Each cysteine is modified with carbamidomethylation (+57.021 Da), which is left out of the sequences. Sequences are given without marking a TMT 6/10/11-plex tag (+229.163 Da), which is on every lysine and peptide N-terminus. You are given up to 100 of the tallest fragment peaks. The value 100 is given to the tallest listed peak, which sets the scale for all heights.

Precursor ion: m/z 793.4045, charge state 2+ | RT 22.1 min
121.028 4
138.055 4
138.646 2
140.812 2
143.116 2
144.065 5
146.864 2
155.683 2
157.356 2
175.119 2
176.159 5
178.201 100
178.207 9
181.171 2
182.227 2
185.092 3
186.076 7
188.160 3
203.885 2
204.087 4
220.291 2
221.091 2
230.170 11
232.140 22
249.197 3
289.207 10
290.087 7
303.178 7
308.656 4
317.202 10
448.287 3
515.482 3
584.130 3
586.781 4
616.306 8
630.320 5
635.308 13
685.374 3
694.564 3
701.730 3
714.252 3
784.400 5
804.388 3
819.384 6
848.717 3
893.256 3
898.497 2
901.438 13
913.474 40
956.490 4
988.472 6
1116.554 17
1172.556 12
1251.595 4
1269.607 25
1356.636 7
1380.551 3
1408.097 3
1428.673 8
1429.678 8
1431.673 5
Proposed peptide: SPPSSPSSPTEQR - high
Modified residues: only the fixed ones
Chemical formula: C63[13C]4H109N18[15N]O25
Calculated mass: 1584.7947 Da
Error: -0.1 ppm
Protein: Protein phosphatase 1 regulatory subunit 37 (Ppp1r37, Q8BKR5)
Precursor neutral mass: 1584.794 Da
Residues whose order the peaks leave open: P3-S4, P9-E11
Peaks accounted for:
y1: 175.119
intact tag: 230.170
a1: 289.207
y2: 303.178
b1: 317.202
y11^2: 586.781
y5: 630.320
y12^2: 635.308
b5: 685.374
p-18^2: 784.400
y7: 804.388
y8: 901.438
b8: 956.490
y9: 988.472
y11: 1172.556
y12-18: 1251.595
y12: 1269.607

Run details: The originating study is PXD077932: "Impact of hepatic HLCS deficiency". Taxonomy: Mus musculus. Recorded for this sample: run type: fraction series; material: liver; genotype: Hlcs floxed; time: 24 h fasted; tmt mix: eGFP-injected control and iCre-injected Hlcs liver knockout; fraction: 6. Proteolysis: trypsin. Spectra were acquired by HCD fragmentation; the instrument was Orbitrap Fusion Lumos.